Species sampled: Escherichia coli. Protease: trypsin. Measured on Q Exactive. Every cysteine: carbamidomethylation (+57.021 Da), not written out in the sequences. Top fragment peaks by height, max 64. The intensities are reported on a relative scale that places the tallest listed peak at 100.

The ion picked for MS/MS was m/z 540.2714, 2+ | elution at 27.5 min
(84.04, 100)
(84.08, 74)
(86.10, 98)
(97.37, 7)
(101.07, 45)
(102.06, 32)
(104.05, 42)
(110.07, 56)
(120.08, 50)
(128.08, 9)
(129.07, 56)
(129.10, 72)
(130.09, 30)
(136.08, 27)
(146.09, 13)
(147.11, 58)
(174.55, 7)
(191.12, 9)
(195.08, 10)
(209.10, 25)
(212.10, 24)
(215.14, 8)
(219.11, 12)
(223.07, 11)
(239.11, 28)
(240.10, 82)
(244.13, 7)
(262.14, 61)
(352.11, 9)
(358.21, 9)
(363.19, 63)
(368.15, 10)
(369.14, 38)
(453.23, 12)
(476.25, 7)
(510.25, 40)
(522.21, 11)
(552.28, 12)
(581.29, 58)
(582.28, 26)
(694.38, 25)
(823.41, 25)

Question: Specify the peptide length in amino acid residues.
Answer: Number of residues: 9.

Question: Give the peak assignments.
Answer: {"immonium E-18": 84.04, "immonium K-17": 84.08, "immonium L/I": 86.10, "a1": 101.07, "immonium E": 102.06, "immonium F": 120.08, "y1-18": 129.10, "y1-17": 130.09, "y1": 147.11, "int AF-28": 191.12, "int AF": 219.11, "b2-18": 239.11, "b2-17": 240.10, "y2-18": 244.13, "y2": 262.14, "y3": 363.19, "b3-18": 368.15, "b3-17": 369.14, "y4": 510.25, "b5-18": 552.28, "y5": 581.29, "y6": 694.38, "y7": 823.41}

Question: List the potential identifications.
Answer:
#1 QQEIAFTDK | very high

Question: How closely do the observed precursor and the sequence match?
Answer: Since the calculated m/z is 540.2720, the error works out to -1.1 ppm.